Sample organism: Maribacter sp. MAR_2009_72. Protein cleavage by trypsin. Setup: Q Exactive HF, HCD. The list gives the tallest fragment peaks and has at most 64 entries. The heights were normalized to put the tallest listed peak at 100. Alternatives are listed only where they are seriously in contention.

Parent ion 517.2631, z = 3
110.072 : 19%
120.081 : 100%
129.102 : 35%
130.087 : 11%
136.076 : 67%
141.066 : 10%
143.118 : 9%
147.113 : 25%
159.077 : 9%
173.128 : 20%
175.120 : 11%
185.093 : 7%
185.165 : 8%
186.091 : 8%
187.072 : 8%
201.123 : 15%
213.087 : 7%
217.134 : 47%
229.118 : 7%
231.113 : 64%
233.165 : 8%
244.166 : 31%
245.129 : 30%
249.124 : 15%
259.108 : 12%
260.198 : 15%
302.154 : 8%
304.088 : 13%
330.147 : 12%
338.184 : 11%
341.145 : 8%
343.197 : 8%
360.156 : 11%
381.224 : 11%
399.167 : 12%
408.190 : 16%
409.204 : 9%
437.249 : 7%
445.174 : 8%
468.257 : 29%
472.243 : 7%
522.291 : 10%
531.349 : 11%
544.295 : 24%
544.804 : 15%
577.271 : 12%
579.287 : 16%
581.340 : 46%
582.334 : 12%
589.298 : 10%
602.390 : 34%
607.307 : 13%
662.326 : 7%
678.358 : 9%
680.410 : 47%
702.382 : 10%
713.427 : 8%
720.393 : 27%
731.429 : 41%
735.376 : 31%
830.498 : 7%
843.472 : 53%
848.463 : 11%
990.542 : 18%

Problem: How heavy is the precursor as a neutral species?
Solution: A neutral mass of 1548.767 Da follows from (m/z − 1.00728) × 3.

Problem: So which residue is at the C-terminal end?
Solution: Lysine, symbol K.

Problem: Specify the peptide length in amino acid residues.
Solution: Number of residues: 13.

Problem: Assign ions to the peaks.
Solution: 147.113 (y1+ +K); 244.166 (y2+ +P); 381.224 (y3+ +H); 468.257 (y4+ +S); 581.340 (y5+ +I); 680.410 (y6+ +V); 843.472 (y7+ +Y); 990.542 (y8+ +F); 544.295 (y9++ +P); 129.102 (y1-H2O+); 130.087 (y1-NH3+); 259.108 (b2-H2O+); 330.147 (b3-H2O+); 445.174 (b4-H2O+); 249.124 (a2+); 159.077 (AD-CO internal); 173.128 (IS-CO internal); 185.093 (DP-CO internal); 187.072 (AD internal); 201.123 (IS internal); 213.087 (DP internal); 217.134 (PF-CO internal); 245.129 (PF internal); 338.184 (ISH internal); 360.156 (DPF internal); 408.190 (PFY internal); 437.249 (VISH internal); 110.072 (imm. H); 120.081 (imm. F); 136.076 (imm. Y)

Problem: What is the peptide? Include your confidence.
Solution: {"EFADPFYVISHPK": 0.99}
Likely also present: DKLYSLVEASALIK, 3+, precursor 517.30. Ions: 260.198 (y2+); 531.349 (y5+); 602.390 (y6+); 607.307 (b5+); 720.393 (b6+); 731.429 (y7+); 830.498 (y8+)